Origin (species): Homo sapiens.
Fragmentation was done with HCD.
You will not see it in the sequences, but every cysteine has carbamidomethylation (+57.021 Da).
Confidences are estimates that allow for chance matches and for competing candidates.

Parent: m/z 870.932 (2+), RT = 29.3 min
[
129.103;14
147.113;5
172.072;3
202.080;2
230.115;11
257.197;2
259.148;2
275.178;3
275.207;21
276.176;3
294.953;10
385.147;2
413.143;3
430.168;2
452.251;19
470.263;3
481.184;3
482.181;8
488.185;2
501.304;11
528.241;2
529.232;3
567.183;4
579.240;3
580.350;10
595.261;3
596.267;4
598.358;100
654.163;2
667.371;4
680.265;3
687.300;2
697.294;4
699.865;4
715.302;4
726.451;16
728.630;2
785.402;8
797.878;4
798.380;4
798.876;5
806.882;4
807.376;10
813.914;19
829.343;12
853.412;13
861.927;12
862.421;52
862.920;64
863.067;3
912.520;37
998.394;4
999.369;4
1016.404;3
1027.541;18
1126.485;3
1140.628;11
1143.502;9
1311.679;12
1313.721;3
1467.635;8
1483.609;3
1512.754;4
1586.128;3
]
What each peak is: 147.11 (y1), 275.21 (y2), 501.30 (y4), 598.36 (y5), 726.45 (y6), 912.52 (y8), 1027.54 (y9), 1140.63 (y10), 1311.68 (y12), 699.87 (y13++), 1512.75 (y14), 785.40 (y15++), 813.91 (y16++), 172.07 (b2), 430.17 (b5), 829.34 (b9), 1143.50 (b12), 797.88 (b16++), 129.10 (y1-H2O), 257.20 (y2-H2O), 580.35 (y5-H2O), 413.14 (b5-NH3), 697.29 (b8-NH3), 998.39 (b11-NH3), 1126.49 (b12-NH3), 861.93 (parent-H2O++), 862.42 (parent-NH3++), 202.08 (int. NS), 452.25 (int. EKPP), 798.38 (b16++ isotope), 798.88 (b16++ 2nd isotope), 862.92 (parent-NH3++ isotope)
Proposed peptide: NGGNSGNLDGEKPPEKK
Certainty: confident, 99%
Also possible: none
Formula: C71H117N23O28
Monoisotopic mass: 1739.8438 Da
Species: Homo sapiens
Neutral mass: 1739.849 Da
Residues whose order the peaks leave open: G6-N7, G10-E11, P14-E15